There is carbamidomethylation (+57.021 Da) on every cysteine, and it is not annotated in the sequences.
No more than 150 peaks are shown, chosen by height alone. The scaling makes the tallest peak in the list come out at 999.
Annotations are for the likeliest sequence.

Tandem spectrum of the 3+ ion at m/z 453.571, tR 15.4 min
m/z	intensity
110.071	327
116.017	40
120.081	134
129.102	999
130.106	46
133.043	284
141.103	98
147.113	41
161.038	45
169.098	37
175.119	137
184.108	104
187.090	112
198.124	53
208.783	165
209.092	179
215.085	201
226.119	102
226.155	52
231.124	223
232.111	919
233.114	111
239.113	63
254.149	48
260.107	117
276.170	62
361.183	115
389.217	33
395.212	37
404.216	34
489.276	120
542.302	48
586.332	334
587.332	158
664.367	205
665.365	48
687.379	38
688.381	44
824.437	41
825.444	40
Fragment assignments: a(2) = 232.111 | y(5) = 586.332 | immonium H = 110.071 | a(1) = 133.043 | y(5) iso1 = 587.332 | y(1) = 175.119 | immonium F = 120.081 | y(4) = 489.276 | b(2) = 260.107 | y(3) = 361.183 | a(2) iso1 = 233.114 | internal-HT = 239.113 | internal-FK = 276.170 | internal-PK = 226.155 | y(7) = 824.437 | y(7) iso1 = 825.444 | y(6) = 687.379
Candidates, best first:
1) CVFKHTPKGER	very high
Modified residues: only the fixed ones | Theoretical neutral mass: 1357.6925 Da | Bonds covered: 7 of 10 | Order not fixed by the main ion series: C1-V2, F3-K4, G9-E10

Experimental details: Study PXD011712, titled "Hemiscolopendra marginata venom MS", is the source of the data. Species sampled: Hemiscolopendra marginata. Recorded for this sample: material: whole venom; treatment: spiked with E. coli protein standards. The digest was prepared with trypsin. The instrument used was Q Exactive.